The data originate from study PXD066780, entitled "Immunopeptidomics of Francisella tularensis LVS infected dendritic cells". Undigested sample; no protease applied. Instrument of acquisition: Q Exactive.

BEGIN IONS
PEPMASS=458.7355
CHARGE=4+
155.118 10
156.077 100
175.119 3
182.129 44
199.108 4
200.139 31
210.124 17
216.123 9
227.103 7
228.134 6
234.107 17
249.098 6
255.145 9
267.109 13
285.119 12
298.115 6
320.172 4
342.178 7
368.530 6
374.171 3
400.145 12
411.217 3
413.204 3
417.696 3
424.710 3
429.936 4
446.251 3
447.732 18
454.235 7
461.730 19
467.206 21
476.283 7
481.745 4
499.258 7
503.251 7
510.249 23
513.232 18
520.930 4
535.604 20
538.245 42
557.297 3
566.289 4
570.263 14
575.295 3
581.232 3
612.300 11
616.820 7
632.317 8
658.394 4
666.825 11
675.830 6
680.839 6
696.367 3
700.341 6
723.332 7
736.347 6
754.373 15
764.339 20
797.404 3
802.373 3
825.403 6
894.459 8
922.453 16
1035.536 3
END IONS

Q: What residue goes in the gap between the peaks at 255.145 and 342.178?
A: Subtraction gives 87.033, which matches the residue mass of serine (S) (87.032).

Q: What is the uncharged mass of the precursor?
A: The neutral mass is 1830.913 Da, from (m/z − 1.00728) × 4.

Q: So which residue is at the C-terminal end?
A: Histidine, i.e. H.

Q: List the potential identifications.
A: QVPFETRGPHINNSVH
How sure: 99%

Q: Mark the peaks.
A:
m/z 156.08: y1
m/z 255.15: y2
m/z 342.18: y3
m/z 570.26: y5
m/z 411.22: y11^3
m/z 680.84: y12^2
m/z 754.37: y13^2
m/z 503.25: y13^3
m/z 535.60: y14^3
m/z 228.13: b2
m/z 575.30: b10^2
m/z 210.12: b2-H2O
m/z 566.29: b10-H2O^2
m/z 200.14: a2
m/z 374.17: int(PFE)

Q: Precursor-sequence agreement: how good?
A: Referenced to the computed m/z of 458.7354, the error is +0.2 ppm.

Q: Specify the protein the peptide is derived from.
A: Phosphatidylinositol-3,5-bisphosphate 3-phosphatase MTMR3 (Mtmr3, Q8K296, Mus musculus), residues 830 to 845.

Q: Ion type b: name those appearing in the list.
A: b2 and b10.

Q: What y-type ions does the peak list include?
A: y1, y2, y3, y5, y11, y12, y13 and y14.